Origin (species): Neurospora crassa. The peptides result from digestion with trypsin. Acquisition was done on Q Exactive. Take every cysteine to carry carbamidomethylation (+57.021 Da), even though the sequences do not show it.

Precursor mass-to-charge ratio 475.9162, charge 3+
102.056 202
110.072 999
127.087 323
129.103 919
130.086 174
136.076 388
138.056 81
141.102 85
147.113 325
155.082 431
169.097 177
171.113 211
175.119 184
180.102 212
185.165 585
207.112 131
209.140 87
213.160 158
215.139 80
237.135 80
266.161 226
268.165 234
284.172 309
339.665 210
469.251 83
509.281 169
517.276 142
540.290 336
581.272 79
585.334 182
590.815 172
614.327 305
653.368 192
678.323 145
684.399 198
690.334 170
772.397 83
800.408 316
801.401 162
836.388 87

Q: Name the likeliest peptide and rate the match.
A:
1. VLETNSELANAHK (prob. 99%)

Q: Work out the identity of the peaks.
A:
imm. H: 110.07
y1-H2O: 129.10
a2: 185.17
y5: 540.29
y1: 147.11
y2: 284.17
y2-H2O: 266.16
imm. E: 102.06
y6: 653.37
y1-NH3: 130.09
b2: 213.16
y4: 469.25

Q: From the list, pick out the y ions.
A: y1, y2, y4, y5 and y6.

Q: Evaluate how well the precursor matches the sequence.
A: The m/z should be 475.9159 in theory, so the error is +0.6 ppm.

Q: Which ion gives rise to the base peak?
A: That peak, m/z 110.072, is imm. H: the immonium ion of histidine.

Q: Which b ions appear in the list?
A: b2.